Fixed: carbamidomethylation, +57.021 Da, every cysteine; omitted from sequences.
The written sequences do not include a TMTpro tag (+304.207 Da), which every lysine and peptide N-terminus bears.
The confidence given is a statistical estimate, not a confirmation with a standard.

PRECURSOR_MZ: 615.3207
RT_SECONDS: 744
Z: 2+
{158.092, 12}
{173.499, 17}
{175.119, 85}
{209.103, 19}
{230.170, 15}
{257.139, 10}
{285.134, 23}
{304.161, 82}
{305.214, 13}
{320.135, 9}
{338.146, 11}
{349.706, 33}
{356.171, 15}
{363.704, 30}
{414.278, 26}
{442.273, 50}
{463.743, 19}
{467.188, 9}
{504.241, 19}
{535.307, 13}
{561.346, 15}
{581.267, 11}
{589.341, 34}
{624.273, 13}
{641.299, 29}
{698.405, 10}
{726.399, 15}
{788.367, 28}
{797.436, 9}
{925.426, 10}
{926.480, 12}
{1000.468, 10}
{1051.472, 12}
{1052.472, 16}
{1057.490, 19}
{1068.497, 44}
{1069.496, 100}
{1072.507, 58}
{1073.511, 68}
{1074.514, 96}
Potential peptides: {"HFHAEER": 0.99}
Molecular formula: C48[13C]7H81N15[15N]2O15 | Theoretical neutral mass: 1228.6274 Da | Precursor mass error: -0.4 ppm | Share of listed intensity explained: 51% | Cleavages seen: 6 of 6 | Observed mass: 1228.627 Da
Peak labels:
158.092 → y1-17
175.119 → y1
209.103 → int. HA
257.139 → int. FH-28
285.134 → int. FH
304.161 → y2
305.214 → intact tag
320.135 → int. HAE-18
338.146 → int. HAE
356.171 → int. FHA
414.278 → a1
442.273 → b1
463.743 → b5^2
467.188 → int. HAEE
504.241 → y4
561.346 → a2
589.341 → b2
624.273 → y5-17
641.299 → y5
698.405 → a3
726.399 → b3
788.367 → y6
797.436 → b4
926.480 → b5

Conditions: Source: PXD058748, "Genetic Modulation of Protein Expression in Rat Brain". This sample is of Rattus norvegicus origin. Sample details: material: whole brain. Digestion enzyme: trypsin. Which instrument and fragmentation? Orbitrap Fusion and HCD.